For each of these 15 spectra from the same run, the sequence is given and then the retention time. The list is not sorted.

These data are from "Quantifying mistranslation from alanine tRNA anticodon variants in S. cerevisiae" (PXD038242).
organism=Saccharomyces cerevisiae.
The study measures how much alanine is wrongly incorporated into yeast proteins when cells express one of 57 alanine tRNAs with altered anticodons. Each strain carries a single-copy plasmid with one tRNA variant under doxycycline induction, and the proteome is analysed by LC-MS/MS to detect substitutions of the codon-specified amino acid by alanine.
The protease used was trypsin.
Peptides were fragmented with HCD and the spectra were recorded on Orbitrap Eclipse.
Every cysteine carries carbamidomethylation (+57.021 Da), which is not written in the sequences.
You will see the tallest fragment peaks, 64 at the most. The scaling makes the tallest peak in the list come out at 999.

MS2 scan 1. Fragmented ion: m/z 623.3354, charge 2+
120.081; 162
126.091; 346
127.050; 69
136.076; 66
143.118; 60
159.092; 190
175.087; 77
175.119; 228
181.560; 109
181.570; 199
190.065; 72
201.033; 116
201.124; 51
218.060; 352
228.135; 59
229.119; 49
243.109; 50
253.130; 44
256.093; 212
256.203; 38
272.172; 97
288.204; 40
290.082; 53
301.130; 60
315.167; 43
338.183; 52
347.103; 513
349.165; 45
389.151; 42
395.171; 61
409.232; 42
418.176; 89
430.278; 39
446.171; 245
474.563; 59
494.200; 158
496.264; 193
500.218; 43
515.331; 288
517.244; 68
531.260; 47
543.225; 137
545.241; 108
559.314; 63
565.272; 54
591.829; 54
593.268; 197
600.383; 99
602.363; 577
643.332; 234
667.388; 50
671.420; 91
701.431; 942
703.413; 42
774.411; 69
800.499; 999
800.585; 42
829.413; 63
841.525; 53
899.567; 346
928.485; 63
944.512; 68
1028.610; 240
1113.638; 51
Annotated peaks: y1 +R (175.119), y2 +L (288.204), y4 +GK[Acetyl] (515.331), y5 +S (602.363), y6 +V (701.431), y7 +V (800.499), y8 +V (899.567), y9 +E (1028.610), b2 +GC (218.060), b3 +E (347.103), b4 +V (446.171), b5 +V (545.241), a2 (190.065), a4 (418.176), a5 (517.244), internal EV-CO (201.124), internal GK[Acetyl] (228.135), internal EV (229.119), internal CE (290.082), internal SGK[Acetyl] (315.167), internal CEV (389.151), Imm-K(ac)-NH3 (126.091), Imm-K(ac) (143.118)
Interpretation: GCEVVVSGK[Acetyl]LR [very strong, 99%]
RT: 39.5 min

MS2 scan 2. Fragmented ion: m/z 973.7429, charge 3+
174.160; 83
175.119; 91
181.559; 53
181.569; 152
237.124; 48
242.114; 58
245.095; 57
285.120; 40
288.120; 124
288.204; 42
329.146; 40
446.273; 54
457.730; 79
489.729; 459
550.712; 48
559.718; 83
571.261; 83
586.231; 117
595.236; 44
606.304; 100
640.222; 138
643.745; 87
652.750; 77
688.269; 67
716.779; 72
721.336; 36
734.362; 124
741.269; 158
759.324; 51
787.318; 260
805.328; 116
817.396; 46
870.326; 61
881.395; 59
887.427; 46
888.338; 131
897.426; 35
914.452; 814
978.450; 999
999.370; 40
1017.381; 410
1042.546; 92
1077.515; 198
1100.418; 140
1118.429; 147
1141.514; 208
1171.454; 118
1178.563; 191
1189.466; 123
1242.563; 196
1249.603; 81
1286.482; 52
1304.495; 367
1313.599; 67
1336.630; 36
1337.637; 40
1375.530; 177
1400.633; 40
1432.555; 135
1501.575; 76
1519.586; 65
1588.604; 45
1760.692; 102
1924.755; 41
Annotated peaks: y1 +R (175.119), y2 +L (288.204), y4 +SA (446.273), y5 +C (606.304), y6 +Q (734.362), y7 +M[Oxidation] (881.395), y8 +P (978.450), y8^2+ (489.729), y9 +Y (1141.514), y9^2+ (571.261), y10 +T (1242.563), y11 +A (1313.599), y12 +S (1400.633), b5 (640.222), b6 +T (741.269), b7 +F (888.338), b8 +E (1017.381), b9 +T (1118.429), b9^2+ (559.718), b10 +A (1189.466), b10^2+ (595.236), b11 +D (1304.495), b11^2+ (652.750), b12 +A (1375.530), b12^2+ (688.269), b13 +G (1432.555), b13^2+ (716.779), b14 +S (1519.586), y7-CH4SO (817.396), y8-CH4SO (914.452), y8-CH4SO^2+ (457.730), y9-CH4SO (1077.515), y10-CH4SO (1178.563), y11-CH4SO (1249.603), y12-CH4SO (1336.630), b7-H2O (870.326), b8-H2O (999.370), b9-H2O (1100.418), b9-H2O^2+ (550.712), b10-H2O (1171.454), b10-H2O^2+ (586.231), b11-H2O (1286.482), b11-H2O^2+ (643.745), b14-H2O (1501.575), b15-H2O (1588.604), b17-H2O (1760.692), internal PM[Oxidation] (245.095), internal TAD (288.120), y12-CH4SO iso1 (1337.637)
Interpretation: [Acetyl]-SDEEHTFETADAGSSATYPM[Oxidation]QCSALR [very strong, 99%]
RT: 47.2 min

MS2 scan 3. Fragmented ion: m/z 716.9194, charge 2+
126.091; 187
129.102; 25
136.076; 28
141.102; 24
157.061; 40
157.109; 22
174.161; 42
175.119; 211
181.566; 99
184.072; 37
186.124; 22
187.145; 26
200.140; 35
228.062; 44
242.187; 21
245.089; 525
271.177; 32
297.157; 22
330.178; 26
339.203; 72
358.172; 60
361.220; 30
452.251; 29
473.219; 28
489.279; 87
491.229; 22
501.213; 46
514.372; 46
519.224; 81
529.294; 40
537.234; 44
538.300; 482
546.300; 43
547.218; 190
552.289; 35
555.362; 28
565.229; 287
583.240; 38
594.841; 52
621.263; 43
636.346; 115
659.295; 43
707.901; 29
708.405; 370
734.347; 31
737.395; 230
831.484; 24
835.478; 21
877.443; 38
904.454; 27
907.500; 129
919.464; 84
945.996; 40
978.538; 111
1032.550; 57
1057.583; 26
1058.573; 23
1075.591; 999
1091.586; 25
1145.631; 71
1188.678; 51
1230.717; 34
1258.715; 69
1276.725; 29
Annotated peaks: y1 +R (175.119), y4 +LLI (514.372), y10 (1276.725), b7 (919.464), b8 +L (1032.550), b9 +L (1145.631), b10 +I (1258.715), y1-H2O (157.109), y2-NH3 (271.177), a10 (1230.717), p-NH3^2+ (708.405), Imm-K(ac)-NH3 (126.091)
Interpretation: RFQK[Acetyl]STELLIR [very strong, 99%]
RT: 47.1 min

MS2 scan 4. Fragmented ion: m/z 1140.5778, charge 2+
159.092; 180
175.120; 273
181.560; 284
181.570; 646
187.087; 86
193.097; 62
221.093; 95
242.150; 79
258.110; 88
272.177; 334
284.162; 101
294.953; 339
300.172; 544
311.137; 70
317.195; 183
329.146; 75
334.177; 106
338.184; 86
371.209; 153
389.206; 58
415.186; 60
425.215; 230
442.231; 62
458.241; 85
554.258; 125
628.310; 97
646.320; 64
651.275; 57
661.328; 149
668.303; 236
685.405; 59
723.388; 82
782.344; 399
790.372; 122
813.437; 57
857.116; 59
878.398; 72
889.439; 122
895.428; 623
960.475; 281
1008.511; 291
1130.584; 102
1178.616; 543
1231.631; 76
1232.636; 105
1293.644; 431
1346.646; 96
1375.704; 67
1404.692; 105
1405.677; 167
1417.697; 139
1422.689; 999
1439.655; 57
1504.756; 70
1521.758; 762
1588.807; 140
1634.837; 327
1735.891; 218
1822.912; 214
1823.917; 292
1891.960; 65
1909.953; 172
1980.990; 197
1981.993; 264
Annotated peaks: y1 +R (175.120), y2 +Y (338.184), y3 +S (425.215), y4 +E (554.258), y5 +N (668.303), y6 +N (782.344), y7 +L (895.428), y8 +I (1008.511), y9 +K[Acetyl] (1178.616), y10 +D (1293.644), y11 +E (1422.689), y12 +V (1521.758), y13 +L (1634.837), y14 +T (1735.891), y15 +S (1822.912), y16 +S (1909.953), y17 +A (1980.990), b2 +LW (300.172), b3 +A (371.209), b4 +S (458.241), b6 +ST (646.320), y5-NH3 (651.275), y7-NH3 (878.398), b6-H2O (628.310), a2 (272.177), internal SSTL (389.206), internal EDK[Acetyl] (415.186), Imm-W (159.092), y15 iso1 (1823.917), y17 iso1 (1981.993)
Interpretation: LWASSTLVEDK[Acetyl]ILNNESYR [strong, 90%]
RT: 78.8 min

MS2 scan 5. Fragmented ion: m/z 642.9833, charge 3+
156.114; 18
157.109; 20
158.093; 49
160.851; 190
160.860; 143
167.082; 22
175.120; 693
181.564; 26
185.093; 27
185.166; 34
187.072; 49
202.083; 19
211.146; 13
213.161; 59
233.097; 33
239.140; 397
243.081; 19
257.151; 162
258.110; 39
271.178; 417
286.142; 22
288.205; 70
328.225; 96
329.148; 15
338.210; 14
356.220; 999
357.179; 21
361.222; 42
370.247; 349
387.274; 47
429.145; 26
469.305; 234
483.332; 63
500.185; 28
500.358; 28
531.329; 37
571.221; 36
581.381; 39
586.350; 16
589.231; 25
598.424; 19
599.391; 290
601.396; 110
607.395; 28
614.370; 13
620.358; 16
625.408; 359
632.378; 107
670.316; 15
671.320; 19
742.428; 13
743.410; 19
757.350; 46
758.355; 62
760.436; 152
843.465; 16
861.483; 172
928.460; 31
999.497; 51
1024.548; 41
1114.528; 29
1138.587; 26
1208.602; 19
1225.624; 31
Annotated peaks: y1 +R (175.120), y3 +SV (361.222), y4 +K[Acetyl] (531.329), y5 +T (632.378), y6 +Q (760.436), y7 +T (861.483), y8 +Y (1024.548), y9 +N (1138.587), y10 +S (1225.624), b6 (589.231), y1-H2O (157.109), y1-NH3 (158.093), y5-H2O (614.370), y6-H2O (742.428), y6-NH3 (743.410), y7-H2O (843.465), y10-NH3 (1208.602), b2-H2O (243.081), b4-H2O (429.145), b5-H2O (500.185), b6-H2O (571.221), a2 (233.097), internal GEA (258.110), internal GEAA (329.148)
Interpretation: EMGEAALSNYTQTK[Acetyl]SVR [very strong, 99%]
RT: 47.6 min

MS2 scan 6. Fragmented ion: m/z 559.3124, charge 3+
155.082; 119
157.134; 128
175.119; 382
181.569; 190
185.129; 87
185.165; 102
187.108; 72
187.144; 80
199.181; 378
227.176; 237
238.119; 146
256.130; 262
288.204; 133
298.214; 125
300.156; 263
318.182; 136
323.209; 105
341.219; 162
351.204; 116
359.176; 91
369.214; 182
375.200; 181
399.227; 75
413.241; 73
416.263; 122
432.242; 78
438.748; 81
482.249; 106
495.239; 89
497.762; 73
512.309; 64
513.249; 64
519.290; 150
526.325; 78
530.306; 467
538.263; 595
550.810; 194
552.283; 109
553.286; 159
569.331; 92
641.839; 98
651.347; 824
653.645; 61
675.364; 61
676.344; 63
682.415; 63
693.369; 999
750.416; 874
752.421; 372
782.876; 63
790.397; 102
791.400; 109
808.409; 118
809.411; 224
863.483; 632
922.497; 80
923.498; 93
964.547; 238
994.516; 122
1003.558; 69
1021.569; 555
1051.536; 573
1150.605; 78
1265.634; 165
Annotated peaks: y1 +R (175.119), y2 +I (288.204), y3 +Q (416.263), y4 +N (530.306), y5 +Y (693.369), y6 +K[Acetyl] (863.483), y6^2+ (432.242), y7 +M (994.516), y7^2+ (497.762), y8 +G (1051.536), y9 +V (1150.605), y10 +D (1265.634), b2 +IL (227.176), b3 +A (298.214), b5 +ID (526.325), b7 +VG (682.415), y5-NH3 (676.344), a2 (199.181), internal AID (300.156), internal GMK[Acetyl] (359.176), internal AIDV (399.227), internal LAID (413.241)
Interpretation: ILAIDVGMK[Acetyl]YNQIR [very strong, 99%]
RT: 71.4 min

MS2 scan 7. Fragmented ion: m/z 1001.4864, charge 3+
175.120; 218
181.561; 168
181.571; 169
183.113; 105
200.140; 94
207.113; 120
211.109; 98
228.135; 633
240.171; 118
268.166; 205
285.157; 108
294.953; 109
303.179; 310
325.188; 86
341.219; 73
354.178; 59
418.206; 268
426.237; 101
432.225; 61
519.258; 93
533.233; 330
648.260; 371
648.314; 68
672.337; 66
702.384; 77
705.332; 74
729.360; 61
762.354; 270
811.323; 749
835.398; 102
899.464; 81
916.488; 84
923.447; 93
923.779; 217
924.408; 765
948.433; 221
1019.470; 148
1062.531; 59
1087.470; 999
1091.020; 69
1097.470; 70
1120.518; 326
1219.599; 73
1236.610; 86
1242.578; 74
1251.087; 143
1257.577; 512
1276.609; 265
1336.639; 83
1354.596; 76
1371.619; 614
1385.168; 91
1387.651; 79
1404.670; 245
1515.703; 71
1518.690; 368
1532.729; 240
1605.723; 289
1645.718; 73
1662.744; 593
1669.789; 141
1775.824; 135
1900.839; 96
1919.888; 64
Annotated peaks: y1 +R (175.120), y5 (648.314), y6 +G (705.332), y7 +G (762.354), y8 +W (948.433), y9 +A (1019.470), y10 +T (1120.518), y11 +V (1219.599), y12 +G (1276.609), y13 +Q (1404.670), y14 +Q (1532.729), y15 +H (1669.789), y15^2+ (835.398), y17 +SY (1919.888), y22^2+ (1251.087), y24^3+ +PK[Acetyl] (923.447), y13-NH3 (1387.651), y14-NH3 (1515.703), y22-NH3^2+ (1242.578), a2 (207.113), internal QGV (285.157), internal PK[Acetyl]G (325.188), internal PK[Acetyl]GT (426.237), internal PK[Acetyl]GTYL (702.384), y24^3+ iso1 (923.779)
Interpretation: FSPK[Acetyl]GTYLFSYHQQGVTAWGGPNFDR [very strong, 98%]
RT: 74.5 min

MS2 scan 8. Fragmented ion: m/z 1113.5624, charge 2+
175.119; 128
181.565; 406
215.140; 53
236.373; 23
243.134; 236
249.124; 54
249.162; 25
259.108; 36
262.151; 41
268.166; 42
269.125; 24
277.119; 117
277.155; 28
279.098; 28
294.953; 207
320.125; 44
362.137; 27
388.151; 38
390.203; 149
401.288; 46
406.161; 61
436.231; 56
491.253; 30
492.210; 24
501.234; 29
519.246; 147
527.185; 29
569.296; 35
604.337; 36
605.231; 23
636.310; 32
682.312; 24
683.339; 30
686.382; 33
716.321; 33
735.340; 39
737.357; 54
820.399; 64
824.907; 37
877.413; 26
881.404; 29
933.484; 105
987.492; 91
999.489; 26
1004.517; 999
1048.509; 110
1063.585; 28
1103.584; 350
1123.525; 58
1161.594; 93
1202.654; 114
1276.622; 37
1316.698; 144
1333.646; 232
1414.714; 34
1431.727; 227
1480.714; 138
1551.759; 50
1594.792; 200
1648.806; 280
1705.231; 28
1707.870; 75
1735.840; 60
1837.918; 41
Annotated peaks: y1 +R (175.119), y3 +NF (436.231), y5 +AE (636.310), y6 +T (737.357), y8 +PK[Acetyl] (1004.517), y9 +V (1103.584), y10 +V (1202.654), y11 +N (1316.698), y12 +D (1431.727), y13 +Y (1594.792), y14 +L (1707.870), b2 +IE (243.134), b3 +F (390.203), b4 +E (519.246), b9 (1123.525), y8-NH3 (987.492), y17-NH3^2+ (1048.509), b4-H2O (501.234), a2 (215.140), a4 (491.253), internal EF-CO (249.124), internal LY-CO (249.162), internal EF-H2O (259.108), internal PK[Acetyl] (268.166), internal EF (277.119), internal LY (277.155), internal YD (279.098), internal EFE-H2O (388.151), internal EFE (406.161), internal YDNV (492.210), internal PK[Acetyl]TAE (569.296), internal PK[Acetyl]TAEN (683.339)
Interpretation: IEFELYDNVVPK[Acetyl]TAENFR [very strong, 99%]
RT: 79.4 min

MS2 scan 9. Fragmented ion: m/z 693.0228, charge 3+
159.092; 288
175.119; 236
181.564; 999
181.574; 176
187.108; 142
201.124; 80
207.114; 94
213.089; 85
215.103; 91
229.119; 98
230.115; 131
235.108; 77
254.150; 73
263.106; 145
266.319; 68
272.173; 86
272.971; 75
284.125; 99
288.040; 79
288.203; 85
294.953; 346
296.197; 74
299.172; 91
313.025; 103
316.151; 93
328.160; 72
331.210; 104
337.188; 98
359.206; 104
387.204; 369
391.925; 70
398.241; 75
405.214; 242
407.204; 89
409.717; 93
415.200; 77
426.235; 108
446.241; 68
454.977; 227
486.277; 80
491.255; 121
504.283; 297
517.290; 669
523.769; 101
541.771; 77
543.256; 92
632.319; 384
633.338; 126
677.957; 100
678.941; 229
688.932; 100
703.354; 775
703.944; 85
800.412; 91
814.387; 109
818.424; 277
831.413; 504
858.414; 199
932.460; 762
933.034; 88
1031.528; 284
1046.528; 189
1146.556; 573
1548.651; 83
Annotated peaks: y1 +R (175.119), y3 +GV (331.210), y4 +W (517.290), y5 +D (632.319), y6 +A (703.354), y7 +Q (831.413), y8 +T (932.460), y9 +V (1031.528), y10 +D (1146.556), b2 +FS (235.108), b3 +K[Acetyl] (405.214), b4 +V (504.283), b6 +QW (818.424), b6^2+ (409.717), b8 +LD (1046.528), b8^2+ (523.769), y7-NH3 (814.387), y7-H2O^2+ (407.204), b3-H2O (387.204), b4-H2O (486.277), b6-H2O (800.412), a2 (207.114), internal DV-CO (187.108), internal VT (201.124), internal DV (215.103), internal LD (229.119), internal TQ (230.115), internal DVT (316.151), internal K[Acetyl]VQ (398.241), internal WLD (415.200), internal QWLD (543.256), Imm-W (159.092)
Interpretation: FSK[Acetyl]VQWLDVTQADWGVR [very strong, 98%]
RT: 87.3 min

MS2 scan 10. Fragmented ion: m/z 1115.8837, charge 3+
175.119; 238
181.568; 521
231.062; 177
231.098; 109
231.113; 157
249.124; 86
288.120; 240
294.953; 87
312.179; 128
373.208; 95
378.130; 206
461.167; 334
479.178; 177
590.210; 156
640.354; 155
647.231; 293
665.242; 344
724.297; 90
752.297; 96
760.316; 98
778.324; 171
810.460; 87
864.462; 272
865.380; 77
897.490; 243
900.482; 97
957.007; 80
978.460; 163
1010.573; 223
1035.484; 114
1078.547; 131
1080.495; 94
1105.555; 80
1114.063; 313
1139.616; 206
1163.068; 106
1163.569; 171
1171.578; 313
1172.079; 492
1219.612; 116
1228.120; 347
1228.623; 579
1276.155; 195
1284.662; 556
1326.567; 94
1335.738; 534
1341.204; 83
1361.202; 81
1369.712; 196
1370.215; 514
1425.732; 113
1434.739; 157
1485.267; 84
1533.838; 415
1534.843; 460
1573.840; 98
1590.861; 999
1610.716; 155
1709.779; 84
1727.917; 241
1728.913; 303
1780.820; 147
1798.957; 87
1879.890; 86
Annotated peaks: y1 +R (175.119), y2 +H (312.179), y5 +TNL (640.354), y6 +K[Acetyl] (810.460), y7 +S (897.490), y8 +L (1010.573), y9 +E (1139.616), y11 +PV (1335.738), y13 +PT (1533.838), y14 +G (1590.861), y15 +H (1727.917), y15^2+ (864.462), y16 +A (1798.957), y17^2+ +N (957.007), y19^2+ +NE (1078.547), y20^2+ +A (1114.063), y21^2+ +D (1171.578), y22^2+ +L (1228.120), y23^2+ +L (1284.662), y24^2+ +I (1341.204), y25^2+ +G (1369.712), b2 +DD (231.062), b3 +F (378.130), b4 +T (479.178), b6 +EG (665.242), b7 +I (778.324), y14-NH3 (1573.840), y20-NH3^2+ (1105.555), y21-NH3^2+ (1163.068), y22-NH3^2+ (1219.612), y23-NH3^2+ (1276.155), y25-NH3^2+ (1361.202), y26-NH3^2+ (1425.732), b4-H2O (461.167), b5-H2O (590.210), b6-H2O (647.231), b7-H2O (760.316), internal TE (231.098), internal FT-H2O (231.113), internal FT (249.124), internal TEG (288.120), y21-NH3^2+ iso1 (1163.569), y21^2+ iso1 (1172.079), y22^2+ iso1 (1228.623), y25^2+ iso1 (1370.215), y13 iso1 (1534.843), y15 iso1 (1728.913)
Interpretation: DDFTEGILLDANENAHGPTPVELSK[Acetyl]TNLHR [very strong, 99%]
RT: 71.6 min

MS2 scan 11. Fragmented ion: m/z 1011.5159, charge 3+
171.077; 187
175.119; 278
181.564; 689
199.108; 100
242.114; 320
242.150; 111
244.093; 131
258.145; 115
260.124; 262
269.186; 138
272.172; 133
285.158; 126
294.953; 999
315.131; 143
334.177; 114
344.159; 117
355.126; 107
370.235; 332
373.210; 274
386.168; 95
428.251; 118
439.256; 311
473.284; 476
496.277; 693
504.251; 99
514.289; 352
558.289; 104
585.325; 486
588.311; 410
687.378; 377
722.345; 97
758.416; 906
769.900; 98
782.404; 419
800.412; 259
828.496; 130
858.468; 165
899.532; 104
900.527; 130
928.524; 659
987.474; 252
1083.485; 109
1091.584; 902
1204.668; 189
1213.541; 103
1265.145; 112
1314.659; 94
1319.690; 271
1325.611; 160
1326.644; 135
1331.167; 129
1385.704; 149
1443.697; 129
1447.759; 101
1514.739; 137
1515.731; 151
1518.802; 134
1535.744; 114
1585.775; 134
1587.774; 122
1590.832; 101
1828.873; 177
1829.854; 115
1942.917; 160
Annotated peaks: y1 +R (175.119), y4 +ANL (473.284), y5 +D (588.311), y6 +V (687.378), y7 +A (758.416), y8 +K[Acetyl] (928.524), y9 +Y (1091.584), y10 +I (1204.668), y11 +D (1319.690), y12 +Q (1447.759), y13 +A (1518.802), y22^2+ (1265.145), b3 +STA (260.124), b4 +L (373.210), b5 +M (504.251), b12 (1314.659), b13 +E (1443.697), b13^2+ (722.345), b14 +A (1514.739), b15 +A (1585.775), b17 +QD (1828.873), b2-H2O (171.077), b3-H2O (242.114), internal K[Acetyl]A (242.150), internal NE (244.093), internal NEA (315.131), internal YK[Acetyl] (334.177), internal NEAA (386.168), b14 iso1 (1515.731)
Interpretation: STALMLEFLGHNEAAQDIYK[Acetyl]AVDANLR [very strong, 99%]
RT: 97.1 min

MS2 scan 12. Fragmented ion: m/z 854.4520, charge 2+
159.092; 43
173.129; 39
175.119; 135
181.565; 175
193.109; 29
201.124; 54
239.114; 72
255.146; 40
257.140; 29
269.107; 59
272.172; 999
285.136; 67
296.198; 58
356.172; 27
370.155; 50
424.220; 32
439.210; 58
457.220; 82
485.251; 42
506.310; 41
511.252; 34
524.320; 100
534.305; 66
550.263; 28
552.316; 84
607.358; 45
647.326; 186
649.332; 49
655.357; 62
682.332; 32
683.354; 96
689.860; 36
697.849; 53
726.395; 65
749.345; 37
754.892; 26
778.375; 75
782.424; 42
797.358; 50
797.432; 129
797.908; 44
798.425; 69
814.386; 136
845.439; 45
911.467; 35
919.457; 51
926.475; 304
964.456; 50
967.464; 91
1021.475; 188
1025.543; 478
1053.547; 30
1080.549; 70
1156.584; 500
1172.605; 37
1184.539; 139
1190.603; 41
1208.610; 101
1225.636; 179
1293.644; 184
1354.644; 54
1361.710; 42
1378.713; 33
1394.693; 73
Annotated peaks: y1 +R (175.119), y3 +YF (485.251), y4 +K[Acetyl] (655.357), y5 +A (726.395), y6 +A (797.432), y7 +E (926.475), y8 +V (1025.543), y9 +M (1156.584), y10 +H (1293.644), y10^2+ (647.326), y11 +T (1394.693), y11^2+ (697.849), y13^2+ +SL (797.908), b2 +LS (201.124), b5 +LTH (552.316), b6 +M (683.354), b7 +V (782.424), b8 +E (911.467), b10 +AA (1053.547), b3-H2O (296.198), b5-H2O (534.305), a2 (173.129), a5 (524.320), p-H2O^2+ (845.439), internal TH (239.114), internal HM (269.107), internal THM (370.155)
Interpretation: LSLTHMVEAAK[Acetyl]YFR [very strong, 99%]
RT: 73.2 min

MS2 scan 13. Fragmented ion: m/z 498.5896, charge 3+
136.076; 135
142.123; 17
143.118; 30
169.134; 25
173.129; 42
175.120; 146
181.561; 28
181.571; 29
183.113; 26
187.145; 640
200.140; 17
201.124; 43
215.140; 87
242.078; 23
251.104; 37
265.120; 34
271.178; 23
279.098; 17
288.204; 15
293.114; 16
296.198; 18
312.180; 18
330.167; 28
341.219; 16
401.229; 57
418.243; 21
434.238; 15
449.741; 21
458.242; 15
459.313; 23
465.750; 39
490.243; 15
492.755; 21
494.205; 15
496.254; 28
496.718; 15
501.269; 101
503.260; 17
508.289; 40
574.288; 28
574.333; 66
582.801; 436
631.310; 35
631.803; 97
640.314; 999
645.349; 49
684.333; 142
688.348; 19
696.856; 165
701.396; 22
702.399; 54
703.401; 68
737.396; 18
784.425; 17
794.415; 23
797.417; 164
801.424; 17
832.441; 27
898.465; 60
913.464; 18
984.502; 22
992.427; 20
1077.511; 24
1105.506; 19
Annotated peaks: y1 +R (175.120), y2 +I (288.204), y4 +GY (508.289), y5 +H (645.349), y6^2+ +R (401.229), y7^2+ +E (465.750), y8^2+ +A (501.269), y9^2+ +Y (582.801), y10^2+ +D (640.314), y11^2+ +L (696.856), b2 +TL (215.140), b3 +D (330.167), y2-NH3 (271.178), y3-NH3 (434.238), y6-NH3 (784.425), y7-NH3 (913.464), y8-NH3 (984.502), y8-NH3^2+ (492.755), y9-NH3^2+ (574.288), y10-H2O^2+ (631.310), y10-NH3^2+ (631.803), y11-NH3^2+ (688.348), a2 (187.145), internal DY-CO (251.104), internal DY (279.098), Imm-Y (136.076)
Interpretation: TLDYAERHGYIR [very strong, 99%]
RT: 25.5 min

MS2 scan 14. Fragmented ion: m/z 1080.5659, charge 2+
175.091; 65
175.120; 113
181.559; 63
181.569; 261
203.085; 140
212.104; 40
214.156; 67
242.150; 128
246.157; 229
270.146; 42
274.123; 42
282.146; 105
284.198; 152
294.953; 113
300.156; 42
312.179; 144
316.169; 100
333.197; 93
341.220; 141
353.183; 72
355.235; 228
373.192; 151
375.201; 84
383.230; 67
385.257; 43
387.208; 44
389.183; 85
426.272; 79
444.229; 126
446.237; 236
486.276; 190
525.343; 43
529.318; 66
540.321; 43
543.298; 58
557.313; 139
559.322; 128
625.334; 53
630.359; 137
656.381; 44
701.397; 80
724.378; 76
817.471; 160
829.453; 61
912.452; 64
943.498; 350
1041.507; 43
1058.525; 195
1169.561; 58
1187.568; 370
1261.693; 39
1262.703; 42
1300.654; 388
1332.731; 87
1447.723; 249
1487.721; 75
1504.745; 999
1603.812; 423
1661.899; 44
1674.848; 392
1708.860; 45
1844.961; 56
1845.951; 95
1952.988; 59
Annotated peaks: y1 +R (175.120), y2 +A (246.157), y3 +E (375.201), y4 +A (446.237), y5 +I (559.322), y6 +A (630.359), y7 +A (701.397), y8 +Q (829.453), y9 +N (943.498), y10 +D (1058.525), y11 +E (1187.568), y12 +I (1300.654), y13 +F (1447.723), y14 +G (1504.745), y15 +V (1603.812), y16 +A (1674.848), y17 +K[Acetyl] (1844.961), b2 +MA (203.085), b3 +I (316.169), b4 +K[Acetyl] (486.276), b5 +A (557.313), b6 +V (656.381), y10-NH3 (1041.507), y11-H2O (1169.561), y14-NH3 (1487.721), a2 (175.091), a5 (529.318), internal K[Acetyl]A-CO (214.156), internal K[Acetyl]A (242.150), internal IK[Acetyl] (284.198), internal K[Acetyl]AV (341.220), internal AIK[Acetyl] (355.235), internal AIK[Acetyl]A (426.272), y17 iso1 (1845.951)
Interpretation: MAIK[Acetyl]AVGFIEDNQAAIAEAR [very strong, 99%]
RT: 75.6 min

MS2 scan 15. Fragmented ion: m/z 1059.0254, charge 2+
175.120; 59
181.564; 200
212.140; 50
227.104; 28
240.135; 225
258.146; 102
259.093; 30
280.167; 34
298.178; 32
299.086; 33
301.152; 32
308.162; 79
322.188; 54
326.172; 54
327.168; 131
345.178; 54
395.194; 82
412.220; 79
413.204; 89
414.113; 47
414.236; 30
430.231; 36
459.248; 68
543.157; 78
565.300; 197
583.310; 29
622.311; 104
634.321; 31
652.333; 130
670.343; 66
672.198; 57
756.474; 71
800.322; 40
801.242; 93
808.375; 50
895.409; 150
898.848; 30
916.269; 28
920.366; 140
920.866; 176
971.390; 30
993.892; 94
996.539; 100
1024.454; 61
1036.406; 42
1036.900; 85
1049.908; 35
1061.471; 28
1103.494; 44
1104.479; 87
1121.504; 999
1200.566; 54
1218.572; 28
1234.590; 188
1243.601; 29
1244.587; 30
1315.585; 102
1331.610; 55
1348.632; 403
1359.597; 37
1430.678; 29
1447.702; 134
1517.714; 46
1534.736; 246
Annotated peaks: y1 +R (175.120), y2 +F (322.188), y3 +H (459.248), y4 +Y (622.311), y6 +GE (808.375), y7 +S (895.409), y8 +E (1024.454), y9 +P (1121.504), y10 +L (1234.590), y11 +N (1348.632), y12 +V (1447.702), y13 +S (1534.736), b3 +[Gln->pyro-Glu]-QTI (326.172), b4 +S (413.204), b5 +K[Acetyl] (583.310), b6 +S (670.343), b9 +VNL (996.539), y9-H2O (1103.494), y9-NH3 (1104.479), y11-NH3 (1331.610), y12-NH3 (1430.678), y13-NH3 (1517.714), b3-H2O (308.162), b4-H2O (395.194), b5-H2O (565.300), b6-H2O (652.333), a3 (298.178), internal PE (227.104), internal SK[Acetyl]-H2O (240.135), internal SK[Acetyl] (258.146), internal SVN (301.152), internal SK[Acetyl]S-H2O (327.168), internal SK[Acetyl]S (345.178), internal SVNL (414.236)
Interpretation: [Gln->pyro-Glu]-QTISK[Acetyl]SVNLPESGEYHFR [very strong, 99%]
RT: 61.5 min